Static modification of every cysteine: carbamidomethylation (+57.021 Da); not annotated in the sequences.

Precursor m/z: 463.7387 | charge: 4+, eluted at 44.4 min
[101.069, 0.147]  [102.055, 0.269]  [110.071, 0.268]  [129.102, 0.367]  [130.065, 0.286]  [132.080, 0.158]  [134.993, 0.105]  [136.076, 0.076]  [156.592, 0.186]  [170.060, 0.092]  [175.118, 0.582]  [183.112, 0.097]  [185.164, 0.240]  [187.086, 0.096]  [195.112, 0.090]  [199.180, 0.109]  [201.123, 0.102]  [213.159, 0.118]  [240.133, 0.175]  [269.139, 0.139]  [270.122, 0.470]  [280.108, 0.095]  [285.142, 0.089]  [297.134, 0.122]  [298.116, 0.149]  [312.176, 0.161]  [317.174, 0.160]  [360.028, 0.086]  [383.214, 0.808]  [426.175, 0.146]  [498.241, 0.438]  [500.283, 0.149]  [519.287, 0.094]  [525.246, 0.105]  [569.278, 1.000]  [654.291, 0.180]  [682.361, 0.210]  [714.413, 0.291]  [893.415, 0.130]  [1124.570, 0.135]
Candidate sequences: {"QWEVEKEQLIADAHR": "90%"}
Modified residues: none
Elemental formula: C81H126N24O26
Monoisotopic mass: 1850.9275 Da
Precursor mass error: -1.0 ppm
Matched intensity: 56%
Bond coverage: 6 of 14
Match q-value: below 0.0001
Protein: Flagellar assembly protein FliH (HMPREF9195_02250, A0AA87TE16)
Marked peaks: a1 at 101.069; immonium E at 102.055; immonium H at 110.071; y2++ at 156.592; y1 at 175.118; y5++ at 285.142; b2-H2O at 297.134; b2-NH3 at 298.116; y2 at 312.176; y3 at 383.214; b3-H2O at 426.175; y4 at 498.241; b4-H2O at 525.246; y5 at 569.278; b5-H2O at 654.291; y6 at 682.361

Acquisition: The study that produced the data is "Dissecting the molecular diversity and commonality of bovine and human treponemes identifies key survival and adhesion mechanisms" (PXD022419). Experimental condition: material: cell pellet. Peptides were produced with trypsin as the protease. What were the spectra measured on? Q Exactive.